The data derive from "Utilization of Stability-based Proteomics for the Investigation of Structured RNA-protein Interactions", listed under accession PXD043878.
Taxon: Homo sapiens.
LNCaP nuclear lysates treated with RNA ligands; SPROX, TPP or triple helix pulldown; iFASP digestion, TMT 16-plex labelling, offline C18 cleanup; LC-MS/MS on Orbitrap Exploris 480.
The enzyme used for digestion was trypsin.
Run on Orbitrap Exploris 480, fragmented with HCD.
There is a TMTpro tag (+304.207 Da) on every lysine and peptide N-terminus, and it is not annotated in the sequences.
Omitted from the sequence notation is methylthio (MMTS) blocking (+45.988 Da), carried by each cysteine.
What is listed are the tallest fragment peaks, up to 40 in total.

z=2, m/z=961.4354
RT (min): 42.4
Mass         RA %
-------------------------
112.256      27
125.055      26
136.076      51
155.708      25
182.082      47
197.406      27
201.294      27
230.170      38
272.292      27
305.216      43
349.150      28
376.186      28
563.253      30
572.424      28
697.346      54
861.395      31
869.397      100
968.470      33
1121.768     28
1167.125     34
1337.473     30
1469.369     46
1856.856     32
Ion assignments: 136.076 is imm Y, 182.082 is y1, 305.216 is cleaved tag, 349.150 is y3-H2O, 697.346 is b3, 869.397 is b5, 968.470 is b6
Peptide: NYDGDVQSDSVAQGY 90%
Chemical formula: C75[13C]7H121N19[15N]2O32; Precursor error: -5.2 ppm; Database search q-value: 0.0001; From protein: Isocitrate dehydrogenase [NADP] cytoplasmic (IDH1, O75874); Organism: Homo sapiens; Precursor neutral mass: 1920.856 Da; Peptide ends: one end was not made by the enzyme; Stretches of unproven order: N1-D3, G4-D5, Q7-G14